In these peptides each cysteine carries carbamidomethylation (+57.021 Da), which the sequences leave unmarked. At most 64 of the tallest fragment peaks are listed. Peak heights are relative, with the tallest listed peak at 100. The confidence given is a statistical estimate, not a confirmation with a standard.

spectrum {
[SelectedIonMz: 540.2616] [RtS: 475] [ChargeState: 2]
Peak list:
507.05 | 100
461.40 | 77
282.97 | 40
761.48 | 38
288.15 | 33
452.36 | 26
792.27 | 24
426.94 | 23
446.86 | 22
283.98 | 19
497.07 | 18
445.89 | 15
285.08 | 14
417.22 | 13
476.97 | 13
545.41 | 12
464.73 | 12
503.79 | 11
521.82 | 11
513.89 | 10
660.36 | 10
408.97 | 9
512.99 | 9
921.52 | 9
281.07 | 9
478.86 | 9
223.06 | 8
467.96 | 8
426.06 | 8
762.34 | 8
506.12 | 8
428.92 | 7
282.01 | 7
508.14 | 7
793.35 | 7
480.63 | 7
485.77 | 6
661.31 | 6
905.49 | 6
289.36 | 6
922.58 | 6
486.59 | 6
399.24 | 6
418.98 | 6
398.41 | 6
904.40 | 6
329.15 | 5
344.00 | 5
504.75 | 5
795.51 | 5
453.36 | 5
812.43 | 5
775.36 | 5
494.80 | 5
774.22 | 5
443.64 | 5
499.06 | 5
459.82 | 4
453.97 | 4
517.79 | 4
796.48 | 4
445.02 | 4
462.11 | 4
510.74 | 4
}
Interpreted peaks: y2 +LR at 288.15 | y3 +E at 417.22 | y4 +K at 545.41 | y5 +D at 660.36 | y6 +T at 761.48 | y7 +C at 921.52 | y7(2+) at 461.40 | y8(2+) +A at 497.07 | b7 at 792.27 | b8 +L at 905.49 | y3-H2O at 399.24 | y7-NH3 at 904.40 | y7-H2O(2+) at 452.36 | b7-H2O at 774.22 | b7-NH3 at 775.36 | y6+i at 762.34 | b7+i at 793.35 | y7+i at 922.58
Candidate sequences:
1. SACTDKELR (99%)
Mods: only the fixed ones
Elemental formula: C42H74N14O17S
Monoisotopic mass: 1078.5077 Da
Explained intensity: 38%
Backbone bonds with an ion: 8 of 8
Protein: Testican-1 (SPOCK1, Q08629)
Protein positions: 196-204
Taxon: Homo sapiens

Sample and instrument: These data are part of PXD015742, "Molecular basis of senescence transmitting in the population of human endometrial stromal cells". organism=Homo sapiens. Recorded for this sample: strain: endometrial stromal cells from menstrual blood; material: conditioned medium (secretome); treatment: sublethal H2O2 oxidative stress (senescent); time: 7 days after oxidative stress; medium: serum-free DMEM/F12, 16 h conditioning. Enzymatic digestion was performed using trypsin. These spectra were measured on LTQ Orbitrap Velos. MS2 resolution: low (0.5 m/z tolerance).